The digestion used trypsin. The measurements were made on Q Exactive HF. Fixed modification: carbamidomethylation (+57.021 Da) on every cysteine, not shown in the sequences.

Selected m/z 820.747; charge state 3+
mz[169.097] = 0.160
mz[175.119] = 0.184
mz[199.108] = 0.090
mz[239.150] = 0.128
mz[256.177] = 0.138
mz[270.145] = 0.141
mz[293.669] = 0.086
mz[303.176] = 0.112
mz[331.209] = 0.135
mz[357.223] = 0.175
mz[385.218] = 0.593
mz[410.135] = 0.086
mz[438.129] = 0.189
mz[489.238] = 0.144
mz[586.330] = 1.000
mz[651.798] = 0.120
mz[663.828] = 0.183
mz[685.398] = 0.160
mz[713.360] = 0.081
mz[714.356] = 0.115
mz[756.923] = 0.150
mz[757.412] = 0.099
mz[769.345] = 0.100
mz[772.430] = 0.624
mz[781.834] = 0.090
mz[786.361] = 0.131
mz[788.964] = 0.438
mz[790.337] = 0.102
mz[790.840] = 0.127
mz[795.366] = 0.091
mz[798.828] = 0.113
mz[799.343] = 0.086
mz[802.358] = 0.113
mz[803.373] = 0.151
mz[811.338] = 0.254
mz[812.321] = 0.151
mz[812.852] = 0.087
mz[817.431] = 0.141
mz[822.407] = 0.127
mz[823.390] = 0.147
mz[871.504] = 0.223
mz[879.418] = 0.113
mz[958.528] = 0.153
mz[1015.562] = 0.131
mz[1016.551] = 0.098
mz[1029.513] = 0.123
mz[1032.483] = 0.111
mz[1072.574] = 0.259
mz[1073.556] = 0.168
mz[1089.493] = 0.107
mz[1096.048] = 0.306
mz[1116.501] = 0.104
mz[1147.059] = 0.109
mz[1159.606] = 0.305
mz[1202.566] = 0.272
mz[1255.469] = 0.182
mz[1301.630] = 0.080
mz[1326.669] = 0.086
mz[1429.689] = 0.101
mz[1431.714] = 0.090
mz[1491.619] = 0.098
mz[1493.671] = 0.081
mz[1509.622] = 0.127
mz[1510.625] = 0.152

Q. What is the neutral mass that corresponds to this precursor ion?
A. Mass (neutral) 2459.219 Da, computed as (m/z − 1.00728) × 3.

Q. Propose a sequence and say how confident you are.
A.
#1 APTPPSNHQVSGGASGGSVSVPVSQR, near certain

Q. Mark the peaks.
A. 175.119: y1 | 303.176: y2 | 586.330: y5 | 293.669: y5 2+ | 685.398: y6 | 772.430: y7 | 871.504: y8 | 958.528: y9 | 1015.562: y10 | 1072.574: y11 | 1159.606: y12 | 1431.714: y16 | 1096.048: y23 2+ | 169.097: b2 | 270.145: b3 | 1029.513: b10 | 1301.630: b14 | 795.366: b18 2+ | 1326.669: y15-H2O | 786.361: b18-H2O 2+ | 879.418: b20-H2O 2+ | 199.108: internal-PT

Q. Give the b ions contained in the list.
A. b2, b3, b10, b14 and b18.

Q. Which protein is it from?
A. Mitogen-activated protein kinase kinase kinase kinase (A0A7M7G4Y6), residues 432 to 457.

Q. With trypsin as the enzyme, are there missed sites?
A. None were missed.